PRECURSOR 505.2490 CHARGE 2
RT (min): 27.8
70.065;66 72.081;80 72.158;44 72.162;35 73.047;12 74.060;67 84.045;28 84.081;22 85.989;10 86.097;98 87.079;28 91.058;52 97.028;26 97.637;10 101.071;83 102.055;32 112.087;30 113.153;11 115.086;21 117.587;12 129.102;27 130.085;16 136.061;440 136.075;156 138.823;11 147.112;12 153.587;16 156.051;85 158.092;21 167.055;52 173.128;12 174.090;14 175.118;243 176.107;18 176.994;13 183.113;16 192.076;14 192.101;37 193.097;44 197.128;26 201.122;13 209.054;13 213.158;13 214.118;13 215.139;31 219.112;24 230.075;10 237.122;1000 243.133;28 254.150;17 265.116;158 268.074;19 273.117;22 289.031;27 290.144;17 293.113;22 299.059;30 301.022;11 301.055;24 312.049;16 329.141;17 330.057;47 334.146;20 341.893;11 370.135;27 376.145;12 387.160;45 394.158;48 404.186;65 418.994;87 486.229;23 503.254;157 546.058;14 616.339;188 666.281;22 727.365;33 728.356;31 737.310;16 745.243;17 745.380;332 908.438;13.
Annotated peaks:
72.081: imm V
74.060: a1
84.045: imm E-H2O
86.097: imm L/I
102.055: imm E
112.087: imm R-NH3
136.075: imm Y
158.092: y1-NH3
175.118: y1
213.158: internal-IV
214.118: internal-VN
215.139: internal-EI-CO
230.075: internal-ND
237.122: a2
243.133: internal-EI
265.116: b2
273.117: y2-NH3
290.144: y2
293.113: internal-YE
329.141: internal-VND
376.145: b3-H2O
387.160: y3-NH3
394.158: b3
404.186: y3
486.229: y4-NH3
503.254: y4
616.339: y5
727.365: y6-H2O
728.356: y6-NH3
745.380: y6
908.438: y7
Hits:
  TYEIVNDR - 0.99
PTMs: none
Chemical formula: C43H68N12O16
Precursor mass error: -4.1 ppm
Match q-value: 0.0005
Species: Nitrospira moscoviensis
Observed mass: 1008.483 Da
Order taken from the database: none

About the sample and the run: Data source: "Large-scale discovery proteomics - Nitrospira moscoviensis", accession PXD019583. This sample is of Nitrospira moscoviensis origin. Experimental condition: run type: fraction series; strain: M-1; genome: NZ_CP011801.1; material: cells; medium: NOB mineral salts medium with nitrite; setting: membrane bioreactor, steady state; extract: soluble protein fraction, high pH reversed-phase fractionated; fraction: high pH fraction 1. Enzyme: trypsin. Recorded on Q Exactive.